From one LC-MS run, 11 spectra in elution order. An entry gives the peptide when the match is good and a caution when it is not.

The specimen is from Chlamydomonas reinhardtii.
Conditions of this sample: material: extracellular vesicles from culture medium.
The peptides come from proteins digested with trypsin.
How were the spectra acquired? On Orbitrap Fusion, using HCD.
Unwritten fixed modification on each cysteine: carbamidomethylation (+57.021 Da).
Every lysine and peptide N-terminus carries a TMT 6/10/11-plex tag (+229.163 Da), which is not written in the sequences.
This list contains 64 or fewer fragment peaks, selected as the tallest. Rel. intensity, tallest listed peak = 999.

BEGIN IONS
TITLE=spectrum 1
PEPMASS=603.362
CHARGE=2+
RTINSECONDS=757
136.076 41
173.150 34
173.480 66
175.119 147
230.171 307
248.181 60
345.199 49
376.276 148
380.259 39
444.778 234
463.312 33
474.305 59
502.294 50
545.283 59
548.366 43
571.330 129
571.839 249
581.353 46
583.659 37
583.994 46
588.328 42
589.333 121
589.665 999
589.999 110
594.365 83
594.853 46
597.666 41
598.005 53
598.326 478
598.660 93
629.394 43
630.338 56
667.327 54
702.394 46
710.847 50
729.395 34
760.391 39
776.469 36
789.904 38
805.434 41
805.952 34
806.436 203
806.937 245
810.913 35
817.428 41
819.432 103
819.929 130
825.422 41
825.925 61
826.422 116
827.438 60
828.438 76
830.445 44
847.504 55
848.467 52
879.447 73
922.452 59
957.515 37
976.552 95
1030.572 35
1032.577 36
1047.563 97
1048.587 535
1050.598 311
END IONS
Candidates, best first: {"EAAELSK": "55%", "DIGDLSK": "30%"}
Another sequence also explains some of the peaks.
Ion assignments (first sequence):
230.17 tag ion
376.28 y1+
594.37 prec-H2O++
630.34 b4+
847.50 y6+
594.85 prec-NH3++
830.45 b6+
776.47 y5+
463.31 y2+

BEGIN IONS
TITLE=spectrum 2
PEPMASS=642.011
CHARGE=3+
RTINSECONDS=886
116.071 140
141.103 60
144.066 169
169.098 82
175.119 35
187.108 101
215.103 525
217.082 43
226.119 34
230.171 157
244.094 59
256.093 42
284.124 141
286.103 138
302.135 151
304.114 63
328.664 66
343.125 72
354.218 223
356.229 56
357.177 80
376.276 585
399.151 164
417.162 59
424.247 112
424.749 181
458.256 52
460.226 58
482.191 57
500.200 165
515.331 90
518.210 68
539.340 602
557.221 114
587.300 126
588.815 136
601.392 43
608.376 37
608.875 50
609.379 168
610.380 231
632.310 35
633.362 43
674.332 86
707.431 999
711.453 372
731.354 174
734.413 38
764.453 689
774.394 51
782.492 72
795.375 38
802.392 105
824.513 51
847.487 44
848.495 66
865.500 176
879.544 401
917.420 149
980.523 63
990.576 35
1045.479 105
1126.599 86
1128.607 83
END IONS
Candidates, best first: {"GGGGESGADQPAPVAVAVR": "99%"}
Modified residues: only the fixed ones
Calculated mass: 1923.0013 Da
Order taken from the database: G1-G4, P13-V14, A15-V18
Ion assignments:
879.54 y9+
711.45 y7+
731.35 b7+
230.17 tag ion
917.42 b9+
587.30 b5+
802.39 b8+
1045.48 b10+
515.33 y5+
674.33 b6+
782.49 y8+
244.09 int. GGE
356.23 y7++
458.26 b4+
774.39 a8+
990.58 y10-NH3+
175.12 y1+

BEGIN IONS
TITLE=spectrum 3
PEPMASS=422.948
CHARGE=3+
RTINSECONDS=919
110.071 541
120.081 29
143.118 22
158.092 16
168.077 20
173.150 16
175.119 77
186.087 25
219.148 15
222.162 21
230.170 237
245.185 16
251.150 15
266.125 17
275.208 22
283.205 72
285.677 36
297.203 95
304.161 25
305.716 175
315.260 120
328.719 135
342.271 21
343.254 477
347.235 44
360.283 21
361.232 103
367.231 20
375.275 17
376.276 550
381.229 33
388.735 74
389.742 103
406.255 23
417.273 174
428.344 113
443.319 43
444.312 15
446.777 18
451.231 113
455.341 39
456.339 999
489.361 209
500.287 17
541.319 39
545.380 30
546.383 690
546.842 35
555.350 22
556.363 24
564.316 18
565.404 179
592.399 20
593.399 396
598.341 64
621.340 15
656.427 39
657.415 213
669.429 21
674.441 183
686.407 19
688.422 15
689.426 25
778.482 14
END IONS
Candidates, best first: {"LLHQGLK": "99%"}
Modified residues: only the fixed ones
Calculated mass: 1265.8225 Da
Order taken from the database: none
Ion assignments:
456.34 b2+
546.38 y3+
376.28 y1+
110.07 imm H
343.25 b1+
593.40 b3+
230.17 tag ion
657.42 y4-NH3+
489.36 y2+
674.44 y4+
565.40 a3+
417.27 prec-NH3+++
315.26 a1+
428.34 a2+
389.74 b5++
361.23 b4++
297.20 b3++
656.43 y4-H2O+
381.23 b5-NH3++
186.09 int. QG
406.26 y5++
266.13 int. HQ
158.09 int. QG-CO
245.19 y2++
251.15 int. LH
778.48 b5+

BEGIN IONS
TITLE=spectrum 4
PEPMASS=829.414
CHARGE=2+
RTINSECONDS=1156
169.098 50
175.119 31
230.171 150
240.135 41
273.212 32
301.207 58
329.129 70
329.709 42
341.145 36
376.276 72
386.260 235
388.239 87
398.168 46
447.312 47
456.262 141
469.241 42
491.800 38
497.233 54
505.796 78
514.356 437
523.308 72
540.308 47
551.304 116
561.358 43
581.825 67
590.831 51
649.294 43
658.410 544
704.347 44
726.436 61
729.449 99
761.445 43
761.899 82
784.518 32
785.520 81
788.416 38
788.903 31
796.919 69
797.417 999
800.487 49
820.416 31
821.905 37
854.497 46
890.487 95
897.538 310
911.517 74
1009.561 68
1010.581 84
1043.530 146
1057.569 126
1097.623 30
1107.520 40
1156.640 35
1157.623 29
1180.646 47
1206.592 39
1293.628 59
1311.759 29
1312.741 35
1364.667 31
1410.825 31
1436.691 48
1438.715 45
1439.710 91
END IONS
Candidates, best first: {"ASYPIEFM(ox)NNAR": "90%"}
Modified residues: oxidation on M8
Calculated mass: 1656.8133 Da
Order taken from the database: P4-I5, F7-A11
Ion assignments:
797.42 prec-CH4SO++
230.17 tag ion
1043.53 y9-CH4SO+
551.30 b3+
890.49 b6+
388.24 b2+
523.31 a3+
1293.63 y11-CH4SO+
301.21 b1+
497.23 y8-NH3++
704.35 y6-CH4SO+
761.45 b5+
1107.52 y9+
1206.59 y10-CH4SO+
273.21 a1+
175.12 y1+
820.42 prec-H2O++

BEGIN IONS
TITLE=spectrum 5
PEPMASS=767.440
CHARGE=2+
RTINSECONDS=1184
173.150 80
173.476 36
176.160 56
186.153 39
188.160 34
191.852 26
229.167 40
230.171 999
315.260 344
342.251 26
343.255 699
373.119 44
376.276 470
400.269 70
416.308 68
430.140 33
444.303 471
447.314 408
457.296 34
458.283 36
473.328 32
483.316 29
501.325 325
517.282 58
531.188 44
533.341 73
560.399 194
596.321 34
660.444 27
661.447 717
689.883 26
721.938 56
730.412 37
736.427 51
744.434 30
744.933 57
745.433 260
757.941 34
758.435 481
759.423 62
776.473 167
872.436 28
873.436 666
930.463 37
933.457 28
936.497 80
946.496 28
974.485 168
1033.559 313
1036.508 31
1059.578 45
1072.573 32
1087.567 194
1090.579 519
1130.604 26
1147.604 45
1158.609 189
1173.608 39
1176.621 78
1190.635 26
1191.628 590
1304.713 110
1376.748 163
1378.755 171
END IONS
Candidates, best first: {"LTGPCDTLAK": "99%"}
Modified residues: only the fixed ones
Calculated mass: 1532.8638 Da
Order taken from the database: none
Ion assignments:
230.17 tag ion
661.45 y4+
343.26 b1+
873.44 b6+
1191.63 y9+
1090.58 y8+
758.44 prec-H2O++
444.30 b2+
376.28 y1+
447.31 y2+
315.26 a1+
501.33 b3+
1033.56 y7+
1087.57 b8+
560.40 y3+
1158.61 b9+
974.49 b7+
776.47 y5+
936.50 y6+
416.31 a2+
517.28 y7++
1059.58 a8+
373.12 int. PCD
1173.61 y9-H2O+
596.32 y9++
430.14 int. GPCD
473.33 a3+
1072.57 y8-H2O+
483.32 b3-H2O+
1130.60 a9+

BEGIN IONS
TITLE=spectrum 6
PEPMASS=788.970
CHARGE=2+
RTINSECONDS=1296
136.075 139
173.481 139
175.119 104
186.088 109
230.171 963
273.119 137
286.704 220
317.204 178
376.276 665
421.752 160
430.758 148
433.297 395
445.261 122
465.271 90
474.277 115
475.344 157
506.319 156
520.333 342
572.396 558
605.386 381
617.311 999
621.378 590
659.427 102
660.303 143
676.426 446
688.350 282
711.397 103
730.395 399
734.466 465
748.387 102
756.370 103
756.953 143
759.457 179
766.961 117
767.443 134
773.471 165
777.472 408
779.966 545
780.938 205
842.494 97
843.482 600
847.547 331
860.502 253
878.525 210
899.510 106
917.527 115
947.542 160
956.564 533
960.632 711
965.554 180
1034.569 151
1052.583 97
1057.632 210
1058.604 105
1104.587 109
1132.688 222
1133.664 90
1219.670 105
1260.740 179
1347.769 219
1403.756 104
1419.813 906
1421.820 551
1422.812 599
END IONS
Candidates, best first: {"SQGDLLLTSGK": "99%"}
Modified residues: only the fixed ones
Calculated mass: 1575.9238 Da
Order taken from the database: G3-D4
Ion assignments:
617.31 b4+
230.17 tag ion
960.63 y7+
376.28 y1+
843.48 b6+
621.38 y4+
779.97 prec-H2O++
956.56 b7+
734.47 y5+
730.40 b5+
433.30 y2+
520.33 y3+
847.55 y6+
1132.69 y9+
1260.74 y10+
317.20 b1+
445.26 b2+
186.09 int. QG

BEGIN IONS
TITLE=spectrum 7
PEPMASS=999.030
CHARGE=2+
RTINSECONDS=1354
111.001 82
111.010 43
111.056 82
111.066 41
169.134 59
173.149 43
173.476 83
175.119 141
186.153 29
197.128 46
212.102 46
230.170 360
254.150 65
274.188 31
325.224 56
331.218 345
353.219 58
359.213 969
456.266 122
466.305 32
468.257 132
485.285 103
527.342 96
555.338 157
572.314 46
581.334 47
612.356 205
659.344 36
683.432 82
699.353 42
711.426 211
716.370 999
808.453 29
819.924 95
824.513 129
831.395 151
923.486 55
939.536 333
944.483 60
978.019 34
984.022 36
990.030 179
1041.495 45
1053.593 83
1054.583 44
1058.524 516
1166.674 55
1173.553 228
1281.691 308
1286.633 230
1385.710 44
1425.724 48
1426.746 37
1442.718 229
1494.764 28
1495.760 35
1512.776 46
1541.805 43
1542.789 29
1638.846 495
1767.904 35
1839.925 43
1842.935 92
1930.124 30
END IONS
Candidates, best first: {"EPVGVIDNIDGSSPNVR": "99%"}
Modified residues: only the fixed ones
Calculated mass: 1996.0428 Da
Order taken from the database: P14-N15
Ion assignments:
716.37 y7+
359.21 b1+
1058.52 y10+
1638.85 y16+
230.17 tag ion
331.22 a1+
939.54 b7+
1281.69 b10+
1286.63 y12+
1442.72 y14+
1173.55 y11+
711.43 b5+
612.36 b4+
990.03 prec-H2O++
555.34 b3+
831.40 y8+
175.12 y1+
468.26 y4-NH3+
824.51 b6+
456.27 b2+
485.29 y4+
527.34 a3+
819.92 y16++
683.43 a5+
254.15 int. PVG
944.48 y9+
169.13 int. PV-CO
353.22 int. PVGV
1166.67 b9+
581.33 int. PVGVID
197.13 int. PV
1512.78 b13+
212.10 int. PN
572.31 y5+
1041.50 y10-NH3+
1385.71 y13+
1541.81 y15+
659.34 y6+
1495.76 b13-NH3+
466.31 int. PVGVI
274.19 y2+
1494.76 b13-H2O+

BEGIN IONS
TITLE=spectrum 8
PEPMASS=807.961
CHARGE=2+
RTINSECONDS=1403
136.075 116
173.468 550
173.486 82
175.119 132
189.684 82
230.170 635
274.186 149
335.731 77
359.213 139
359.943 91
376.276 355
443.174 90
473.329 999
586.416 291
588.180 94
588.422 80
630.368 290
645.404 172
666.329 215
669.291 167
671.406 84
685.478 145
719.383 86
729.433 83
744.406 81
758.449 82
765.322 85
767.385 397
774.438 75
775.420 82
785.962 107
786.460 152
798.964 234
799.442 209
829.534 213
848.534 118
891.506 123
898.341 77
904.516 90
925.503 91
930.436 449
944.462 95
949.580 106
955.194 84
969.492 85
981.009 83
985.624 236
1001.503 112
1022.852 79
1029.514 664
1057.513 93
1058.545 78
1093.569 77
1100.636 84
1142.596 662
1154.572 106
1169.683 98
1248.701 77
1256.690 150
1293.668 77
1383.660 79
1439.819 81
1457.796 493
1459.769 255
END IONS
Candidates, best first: {"ESGYTYVLPK": "99%"}
Modified residues: only the fixed ones
Calculated mass: 1613.9071 Da
Order taken from the database: G3-Y4
Ion assignments:
473.33 y2+
1029.51 b7+
1142.60 b8+
230.17 tag ion
930.44 b6+
767.39 b5+
376.28 y1+
586.42 y3+
798.96 prec-H2O++
666.33 b4+
799.44 prec-NH3++
1256.69 y9+
685.48 y4+
359.21 b1+
848.53 y5+
136.08 imm Y
949.58 y6+
1169.68 y8+

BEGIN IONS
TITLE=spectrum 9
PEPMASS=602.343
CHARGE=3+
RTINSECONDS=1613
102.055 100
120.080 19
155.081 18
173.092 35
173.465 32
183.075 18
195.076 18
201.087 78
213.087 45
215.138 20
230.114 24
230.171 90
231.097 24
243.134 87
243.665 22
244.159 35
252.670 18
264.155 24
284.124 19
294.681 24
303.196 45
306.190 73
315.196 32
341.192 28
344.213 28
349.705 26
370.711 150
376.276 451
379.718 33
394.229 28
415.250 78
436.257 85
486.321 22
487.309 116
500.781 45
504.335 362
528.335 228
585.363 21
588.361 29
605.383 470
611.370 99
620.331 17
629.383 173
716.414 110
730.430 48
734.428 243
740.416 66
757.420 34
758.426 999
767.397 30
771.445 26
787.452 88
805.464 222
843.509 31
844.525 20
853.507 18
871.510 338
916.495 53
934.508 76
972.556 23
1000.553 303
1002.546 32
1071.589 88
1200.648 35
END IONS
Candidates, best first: {"NALTELEAETQK": "99%"}
Modified residues: only the fixed ones
Calculated mass: 1803.9984 Da
Order taken from the database: none
Ion assignments:
758.43 b5+
605.38 y3+
376.28 y1+
504.34 y2+
871.51 b6+
1000.55 b7+
734.43 y4+
528.34 b3+
805.46 y5+
629.38 b4+
487.31 y2-NH3+
716.41 y4-H2O+
102.06 imm E
611.37 b4-H2O+
230.17 tag ion
1071.59 b8+
787.45 y5-H2O+
243.13 int. EL
201.09 int. EA
415.25 b2+
934.51 y6+
740.42 b5-H2O+
916.50 y6-H2O+
730.43 a5+
303.20 y3++
213.09 int. TE-H2O
173.09 int. EA-CO
244.16 y2-NH3++
588.36 y3-NH3+
394.23 y5-H2O++
344.21 b1+
231.10 int. TE
230.11 int. TQ
294.68 y3-NH3++
972.56 a7+
486.32 y2-H2O+
215.14 int. LT
183.08 int. EA-H2O
853.51 b6-H2O+
252.67 y2++

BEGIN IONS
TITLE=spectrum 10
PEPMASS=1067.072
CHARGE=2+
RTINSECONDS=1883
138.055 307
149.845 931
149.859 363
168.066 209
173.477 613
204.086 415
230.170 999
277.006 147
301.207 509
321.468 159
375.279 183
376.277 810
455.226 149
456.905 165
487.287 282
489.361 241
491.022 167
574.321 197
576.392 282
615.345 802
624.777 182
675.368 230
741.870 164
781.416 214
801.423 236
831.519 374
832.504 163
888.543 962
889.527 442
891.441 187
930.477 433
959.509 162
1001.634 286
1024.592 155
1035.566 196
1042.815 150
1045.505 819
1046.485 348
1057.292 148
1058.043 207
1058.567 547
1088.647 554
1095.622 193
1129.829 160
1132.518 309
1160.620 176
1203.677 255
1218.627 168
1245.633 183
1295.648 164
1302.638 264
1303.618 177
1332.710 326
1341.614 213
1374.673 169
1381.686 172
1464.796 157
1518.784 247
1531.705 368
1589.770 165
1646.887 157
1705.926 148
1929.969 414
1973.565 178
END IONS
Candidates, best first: {"AWQWEDSLGPSASLK": "99%"}
Modified residues: only the fixed ones
Calculated mass: 2132.1308 Da
Order taken from the database: P10-A12
Ion assignments:
230.17 tag ion
888.54 y7+
1045.51 b6+
376.28 y1+
615.35 b3+
1088.65 y9+
1058.57 prec-NH3++
301.21 b1+
930.48 b5+
831.52 y6+
1332.71 y11+
1132.52 b7+
1001.63 y8+
576.39 y3+
487.29 b2+
1302.64 b9+
1203.68 y10+
1518.78 y12+
489.36 y2+
801.42 b4+
1245.63 b8+
1381.69 b10-H2O+
1646.89 y13+

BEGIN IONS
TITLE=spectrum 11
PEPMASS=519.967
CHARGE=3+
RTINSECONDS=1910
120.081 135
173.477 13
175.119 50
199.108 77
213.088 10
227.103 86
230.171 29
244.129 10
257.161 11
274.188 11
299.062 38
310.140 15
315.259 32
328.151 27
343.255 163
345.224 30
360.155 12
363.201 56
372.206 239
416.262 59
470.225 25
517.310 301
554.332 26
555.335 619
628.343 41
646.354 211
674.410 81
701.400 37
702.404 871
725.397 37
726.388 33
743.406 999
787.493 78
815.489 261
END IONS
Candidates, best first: {"LPDFLPETAAVR": "99%"}
Modified residues: only the fixed ones
Calculated mass: 1556.8765 Da
Order taken from the database: P2-D3
Ion assignments:
743.41 y7+
702.40 b4+
555.34 b3+
517.31 y5+
815.49 b5+
372.21 y7++
646.35 y6+
343.26 b1+
120.08 imm F
227.10 int. PE
674.41 a4+
787.49 a5+
199.11 int. PE-CO
416.26 y4+
363.20 y7-H2O++
175.12 y1+
628.34 y6-H2O+
725.40 y7-H2O+
315.26 a1+
345.22 y3+
230.17 tag ion
328.15 int. PET
470.23 int. PETAA
310.14 int. PET-H2O
360.16 int. PDF
274.19 y2+
257.16 y2-NH3+
213.09 int. PD
244.13 int. TAA